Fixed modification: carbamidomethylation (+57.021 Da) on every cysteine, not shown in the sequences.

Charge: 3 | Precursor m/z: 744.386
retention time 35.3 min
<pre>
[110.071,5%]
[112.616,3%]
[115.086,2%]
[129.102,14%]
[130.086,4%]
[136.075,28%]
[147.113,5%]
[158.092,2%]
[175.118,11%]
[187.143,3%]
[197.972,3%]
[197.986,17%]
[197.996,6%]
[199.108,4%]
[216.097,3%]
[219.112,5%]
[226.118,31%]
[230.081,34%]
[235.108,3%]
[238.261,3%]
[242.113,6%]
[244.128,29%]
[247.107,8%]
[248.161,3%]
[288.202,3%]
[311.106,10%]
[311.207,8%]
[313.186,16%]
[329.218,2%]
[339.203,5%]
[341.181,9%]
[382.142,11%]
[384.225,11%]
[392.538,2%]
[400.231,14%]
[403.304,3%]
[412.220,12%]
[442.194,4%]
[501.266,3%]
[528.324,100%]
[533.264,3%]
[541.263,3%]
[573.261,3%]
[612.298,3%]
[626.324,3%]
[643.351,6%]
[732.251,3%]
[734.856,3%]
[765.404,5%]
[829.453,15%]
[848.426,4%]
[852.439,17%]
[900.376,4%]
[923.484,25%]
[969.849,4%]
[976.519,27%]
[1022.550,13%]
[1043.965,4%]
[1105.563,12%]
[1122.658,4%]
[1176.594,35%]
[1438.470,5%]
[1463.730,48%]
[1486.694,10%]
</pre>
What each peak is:
- 147.113: y1+ +K
- 765.404: y8+
- 852.439: y9+ +S
- 923.484: y10+ +A
- 1022.550: y11+ +V
- 1463.730: y15+
- 244.128: b3+ +AAT
- 129.102: y1-H2O+
- 130.086: y1-NH3+
- 226.118: b3-H2O+
- 339.203: b4-H2O+
- 976.519: b11-H2O+
- 115.086: a2+
- 242.113: int PSG
- 341.181: int PSGV
- 412.220: int PSGVA
- 442.194: int PESQ
- 541.263: int PESQV
- 612.298: int PESQVA
Best hit: AATLPSGVAPESQVASSSSATGKK
Certainty: 0.90
Next best: none close
Formula: C93H159N27O36
Calculated monoisotopic mass: 2230.1441 Da
Matched intensity: 37%
Taxon: Schistosoma mansoni
Residues the ladder does not order: A1-T3, L4-A9, P10-Q13, S17-K23
Probable second peptide in the scan: YM[Oxidation]AEFSVDPQRK, charge 2, m/z 743.85; its peaks: b2+ 311.106, b3+ 382.142, y4+ 528.324, y5+ 643.351, y7+ 829.453, y9+ 1105.563, y10+ 1176.594

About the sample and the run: Sampled organism(s): Schistosoma mansoni. Conditions of this sample: material: esophageal fragment of adult worm; time: adult, 45 days after mouse infection. The sample was digested using trypsin. Analysis was carried out on Q Exactive HF.